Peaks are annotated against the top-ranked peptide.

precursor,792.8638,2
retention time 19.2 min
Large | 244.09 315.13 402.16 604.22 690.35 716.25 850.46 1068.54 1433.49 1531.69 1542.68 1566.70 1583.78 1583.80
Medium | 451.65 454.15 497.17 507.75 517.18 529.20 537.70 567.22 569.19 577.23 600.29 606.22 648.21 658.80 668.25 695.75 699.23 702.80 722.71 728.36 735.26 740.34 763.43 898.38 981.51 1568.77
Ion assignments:
- 763.43: y6
- 850.46: y7
- 981.51: y8
- 1068.54: y9
- 244.09: b2
- 315.13: b3
- 402.16: b4
- 517.18: b5
- 604.22: b6
- 735.26: b7
What it could be:
1. DQASDSMSFNELIK, secure
Elemental formula: C66H105N17O26S; Monoisotopic mass: 1583.7137 Da; Matched intensity: 30%; Bonds covered: 7 of 13; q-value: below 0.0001; Protein match: DNA replication licensing factor MCM4 (MCM4, P30665); Residues: 875-888; Observed mass: 1583.713 Da

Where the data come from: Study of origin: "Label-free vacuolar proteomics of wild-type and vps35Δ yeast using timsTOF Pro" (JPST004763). The sample under study is from Saccharomyces cerevisiae. The sample: strain: BY4741; material: isolated vacuoles; genotype: vps35 deletion; time: stationary phase. Digestion of the proteins employed trypsin. Spectra from timsTOF Pro.